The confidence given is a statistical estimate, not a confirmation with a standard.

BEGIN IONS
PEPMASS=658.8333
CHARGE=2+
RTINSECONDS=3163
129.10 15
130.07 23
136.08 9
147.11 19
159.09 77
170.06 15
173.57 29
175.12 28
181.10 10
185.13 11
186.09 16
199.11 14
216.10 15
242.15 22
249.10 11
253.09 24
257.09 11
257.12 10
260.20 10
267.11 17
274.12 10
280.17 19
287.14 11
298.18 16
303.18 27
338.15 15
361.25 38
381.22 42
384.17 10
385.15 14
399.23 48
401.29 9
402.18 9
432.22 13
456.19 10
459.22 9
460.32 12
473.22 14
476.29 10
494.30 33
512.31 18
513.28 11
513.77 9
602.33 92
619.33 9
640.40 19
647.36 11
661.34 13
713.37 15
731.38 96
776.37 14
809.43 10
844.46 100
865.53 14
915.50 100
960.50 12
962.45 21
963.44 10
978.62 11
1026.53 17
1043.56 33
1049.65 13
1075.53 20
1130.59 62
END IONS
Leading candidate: WSQALEGLEQR - confident, 99%
Elemental formula: C57H89N17O19
Calculated monoisotopic mass: 1315.6521 Da
Precursor mass error: -0.0 ppm
Explained intensity: 53%
Bond coverage: 9 of 10
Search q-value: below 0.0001
Protein match: Prominin-2 (Prom2, Q3UUY6)
Location: 401-411
Protein's organism: Mus musculus
Neutral mass: 1315.652 Da
Residues whose order the peaks leave open: G7-L8
Peak annotations: 175.12 [y1], 303.18 [y2], 432.22 [y3], 602.33 [y5], 731.38 [y6], 844.46 [y7], 915.50 [y8], 1043.56 [y9], 1130.59 [y10], 274.12 [b2], 402.18 [b3], 473.22 [b4], 713.37 [y6-18], 1026.53 [y9-17], 513.28 [y9-18(2+)], 513.77 [y9-17(2+)], 384.17 [b3-18], 385.15 [b3-17], 456.19 [b4-17], 185.13 [internal AL], 216.10 [internal SQ], 287.14 [internal SQA], 159.09 [Imm-W]

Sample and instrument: The biological material was derived from Mus musculus. Experimental condition: material: lacrimal gland; strain: NOR/LtJ (NOD-derived); health: Sjögren's disease model (dry eye); time: 38 weeks of age; extract: urea lysate, S-Trap tryptic digest. Cleavage enzyme: trypsin. Instrument: Orbitrap Fusion ETD, HCD.